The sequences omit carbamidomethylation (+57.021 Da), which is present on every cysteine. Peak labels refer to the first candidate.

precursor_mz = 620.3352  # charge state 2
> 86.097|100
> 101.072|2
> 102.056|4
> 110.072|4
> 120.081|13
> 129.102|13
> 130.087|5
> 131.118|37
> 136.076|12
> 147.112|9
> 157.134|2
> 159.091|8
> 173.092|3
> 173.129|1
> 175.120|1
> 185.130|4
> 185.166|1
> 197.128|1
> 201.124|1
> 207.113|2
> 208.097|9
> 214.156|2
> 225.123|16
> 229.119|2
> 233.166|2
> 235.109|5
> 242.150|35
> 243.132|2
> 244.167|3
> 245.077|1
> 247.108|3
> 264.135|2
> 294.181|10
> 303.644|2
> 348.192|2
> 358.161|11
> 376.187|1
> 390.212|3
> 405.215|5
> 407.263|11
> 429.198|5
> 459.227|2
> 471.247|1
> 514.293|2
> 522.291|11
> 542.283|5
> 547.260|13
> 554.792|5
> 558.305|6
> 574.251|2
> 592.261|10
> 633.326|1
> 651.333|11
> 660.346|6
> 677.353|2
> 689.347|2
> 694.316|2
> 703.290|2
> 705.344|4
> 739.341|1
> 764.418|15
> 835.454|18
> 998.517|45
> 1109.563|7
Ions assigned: y1 at 147.11 | y2 at 294.18 | y3 at 407.26 | y4 at 522.29 | y5 at 651.33 | y6 at 764.42 | y7 at 835.45 | y8 at 998.52 | b2 at 242.15 | b3 at 405.22 | y1-H2O at 129.10 | y1-NH3 at 130.09 | y5-H2O at 633.33 | b2-NH3 at 225.12 | b4-NH3 at 459.23 | a2 at 214.16 | AL-CO internal at 157.13 | AL internal at 185.13 | DL-CO internal at 201.12 | YA-CO internal at 207.11 | DL internal at 229.12 | YA internal at 235.11 | LE internal at 243.13 | ED internal at 245.08 | YAL internal at 348.19 | LED internal at 358.16 | DLF internal at 376.19 | ALED internal at 429.20 | LEDL internal at 471.25 | immonium L/I at 86.10 | immonium Q at 101.07 | immonium E at 102.06 | immonium F at 120.08 | immonium Y at 136.08
What it could be: {"LQYALEDLFK": 0.99}
Mods: none
Elemental formula: C59H90N12O17
Error: +0.9 ppm
Share of listed intensity explained: 72%
Bonds covered: 8 of 9
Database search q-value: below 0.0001
Protein: Glutamate synthase large subunit (gltB, A0AAX1K0V6)
Taxon: Streptococcus mutans
Neutral mass: 1238.656 Da
Order not fixed by the main ion series: L1-Q2
Apparently also in the isolation window: FRQDILDEIDKVHFYPAWGK/4 at m/z 620.07, with y3 at 390.21 | b4 at 547.26 | y5 at 558.31 | b5 at 660.35

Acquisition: Sampled organism(s): Streptococcus mutans serotype C. Sample conditions: material: cytoplasmic membrane; medium: Terleckyj defined medium; genotype: sfp deletion. The protease used was trypsin. Data were collected on Q Exactive HF.